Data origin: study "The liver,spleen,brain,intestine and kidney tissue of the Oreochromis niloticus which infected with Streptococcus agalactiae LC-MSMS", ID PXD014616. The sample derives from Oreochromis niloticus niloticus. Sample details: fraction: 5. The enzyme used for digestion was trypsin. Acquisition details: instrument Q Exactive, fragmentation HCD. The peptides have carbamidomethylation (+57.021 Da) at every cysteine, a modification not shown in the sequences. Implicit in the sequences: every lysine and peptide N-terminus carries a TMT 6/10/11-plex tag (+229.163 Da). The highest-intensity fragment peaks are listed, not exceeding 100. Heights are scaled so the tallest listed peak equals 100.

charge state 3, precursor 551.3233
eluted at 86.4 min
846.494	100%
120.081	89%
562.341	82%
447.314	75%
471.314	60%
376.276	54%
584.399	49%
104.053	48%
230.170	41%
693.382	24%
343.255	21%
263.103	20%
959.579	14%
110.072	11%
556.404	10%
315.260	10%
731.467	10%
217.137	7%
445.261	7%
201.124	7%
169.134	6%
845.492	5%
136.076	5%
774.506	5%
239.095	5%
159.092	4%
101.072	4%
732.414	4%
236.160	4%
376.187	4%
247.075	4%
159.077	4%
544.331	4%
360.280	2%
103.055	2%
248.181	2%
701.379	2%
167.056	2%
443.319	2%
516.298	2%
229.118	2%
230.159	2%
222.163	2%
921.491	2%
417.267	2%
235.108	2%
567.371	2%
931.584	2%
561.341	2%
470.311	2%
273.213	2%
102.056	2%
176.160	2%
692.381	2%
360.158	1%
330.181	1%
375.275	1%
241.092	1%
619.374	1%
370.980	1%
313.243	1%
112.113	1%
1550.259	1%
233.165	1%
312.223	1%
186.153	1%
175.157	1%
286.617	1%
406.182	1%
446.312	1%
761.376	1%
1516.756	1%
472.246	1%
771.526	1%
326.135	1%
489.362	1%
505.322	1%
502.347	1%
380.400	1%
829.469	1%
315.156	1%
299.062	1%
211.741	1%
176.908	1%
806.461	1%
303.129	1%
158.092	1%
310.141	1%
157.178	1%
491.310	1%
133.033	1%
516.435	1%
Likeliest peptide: IQIFDLMDAK
Certainty: confident, 99%
Alternatives: nothing close
PTMs: only the fixed ones | Molecular formula: C70[13C]8H128N14[15N]2O20S | Theoretical neutral mass: 1650.9421 Da | Protein's organism: Oreochromis niloticus
Peaks accounted for:
101.072 immonium Q
104.053 immonium M
120.081 immonium F
201.124 internal DL-CO
229.118 internal DL
230.170 tag ion
235.108 internal FD-CO
247.075 internal MD
263.103 internal FD
315.260 a1
343.255 b1
360.158 internal DLM
376.187 internal IFD
376.276 y1
443.319 a2
447.314 y2
471.314 b2
544.331 y3-H2O
556.404 a3
562.341 y3
567.371 b3-NH3
584.399 b3
693.382 y4
731.467 b4
806.461 y5
829.469 b5-NH3
846.494 b5
921.491 y6
931.584 a6
959.579 b6